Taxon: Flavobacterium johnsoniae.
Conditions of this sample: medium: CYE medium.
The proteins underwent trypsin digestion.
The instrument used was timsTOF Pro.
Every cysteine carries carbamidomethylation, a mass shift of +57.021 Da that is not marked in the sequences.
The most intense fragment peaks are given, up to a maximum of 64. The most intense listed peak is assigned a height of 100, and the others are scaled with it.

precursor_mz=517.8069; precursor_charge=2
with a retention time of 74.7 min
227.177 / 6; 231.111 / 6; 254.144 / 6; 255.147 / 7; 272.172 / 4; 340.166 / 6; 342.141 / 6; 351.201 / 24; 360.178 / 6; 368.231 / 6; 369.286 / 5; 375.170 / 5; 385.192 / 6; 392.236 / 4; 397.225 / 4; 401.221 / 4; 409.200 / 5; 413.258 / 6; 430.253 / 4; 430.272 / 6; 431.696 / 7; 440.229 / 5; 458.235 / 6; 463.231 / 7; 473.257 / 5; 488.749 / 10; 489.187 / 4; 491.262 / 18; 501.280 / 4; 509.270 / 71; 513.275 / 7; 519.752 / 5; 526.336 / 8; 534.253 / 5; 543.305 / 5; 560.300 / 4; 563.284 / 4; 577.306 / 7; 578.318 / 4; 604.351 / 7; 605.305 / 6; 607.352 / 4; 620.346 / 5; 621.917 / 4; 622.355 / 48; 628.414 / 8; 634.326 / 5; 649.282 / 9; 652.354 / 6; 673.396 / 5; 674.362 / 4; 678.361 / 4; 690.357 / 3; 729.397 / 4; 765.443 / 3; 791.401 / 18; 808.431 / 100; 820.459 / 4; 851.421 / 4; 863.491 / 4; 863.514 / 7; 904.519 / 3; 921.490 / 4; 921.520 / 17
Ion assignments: 351.20 y3, 509.27 y5, 622.36 y6, 808.43 y7, 921.52 y8, 227.18 b2, 413.26 b3, 526.34 b4, 491.26 y5-18, 604.35 y6-18, 791.40 y7-17
What it could be:
1) ILWIGTFGK, probability 99%
Modifications: none; Calculated monoisotopic mass: 1033.5961 Da; Share of listed intensity explained: 54%; Bond coverage: 5 of 8; Source protein: histidine kinase (SAMN05444388_11269, A0A1M5TWZ3); Position in protein: 496-504; Species: Flavobacterium johnsoniae; Order not shown by the fragments: G5-T6, F7-K9